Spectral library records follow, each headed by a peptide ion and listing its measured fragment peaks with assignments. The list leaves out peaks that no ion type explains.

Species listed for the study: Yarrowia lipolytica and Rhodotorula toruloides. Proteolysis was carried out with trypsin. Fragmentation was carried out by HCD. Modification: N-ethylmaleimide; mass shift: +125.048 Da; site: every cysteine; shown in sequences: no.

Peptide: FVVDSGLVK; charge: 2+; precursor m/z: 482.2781
(120.080 38) [immonium F];(129.101 3) [y(1)-H2O];(130.085 2) [y(1)-NH3];(147.111 4) [y(1)];(219.148 74) [a(2)];(246.180 4) [y(2)];(247.143 26) [b(2)];(258.144 1) [int SGL];
(357.211 1) [int SGLV];(359.209 1) [y(7)^2];(373.170 3) [int DSGL];(416.286 1) [y(4)];(503.317 14) [y(5)];(618.344 19) [y(6)];(699.402 2) [y(7)-H2O];(717.412 100) [y(7)];
(816.480 11) [y(8)]
Posterior probability: 0.99

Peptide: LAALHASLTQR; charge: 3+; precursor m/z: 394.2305
(110.070 100) [immonium H];(157.132 17) [a(2)];(158.092 6) [y(1)-NH3];(175.118 15) [y(1)];(185.128 9) [b(2)];(322.187 10) [int ALH];(397.715 7) [y(7)-H2O^2];(404.227 6) [y(3)];
(406.721 55) [y(7)^2];(463.264 11) [y(8)^2];(498.778 6) [y(9)^2];(534.300 29) [y(10)^2];(604.340 37) [y(5)];(675.377 60) [y(6)];(812.437 22) [y(7)]
Posterior probability: 0.99

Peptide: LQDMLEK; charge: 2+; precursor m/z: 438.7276
(129.101 10) [y(1)-H2O];(130.085 9) [y(1)-NH3];(147.112 17) [y(1)];(214.155 3) [a(2)];(215.138 2) [int LE-CO];(219.079 6) [int DM-CO];(225.122 14) [b(2)-NH3];(242.149 24) [b(2)];
(243.133 7) [int LE];(244.092 6) [int QD];(247.074 14) [int DM];(258.144 16) [y(2)-H2O];(276.154 22) [y(2)];(340.150 3) [b(3)-NH3];(357.175 8) [b(3)];(360.157 12) [int DML];
(373.180 10) [y(6)-H2O^2];(374.176 3) [int MLE];(375.133 9) [int QDM];(382.189 3) [y(6)^2];(389.237 18) [y(3)];(430.214 10) [precursor-NH3^2];(471.191 6) [b(4)-NH3];(488.217 5) [b(4)];
(489.202 3) [int DMLE];(502.268 2) [y(4)-H2O];(520.278 20) [y(4)];(635.305 100) [y(5)];(745.356 12) [y(6)-H2O];(746.338 63) [y(6)-NH3];(763.363 60) [y(6)]
Posterior probability: 0.95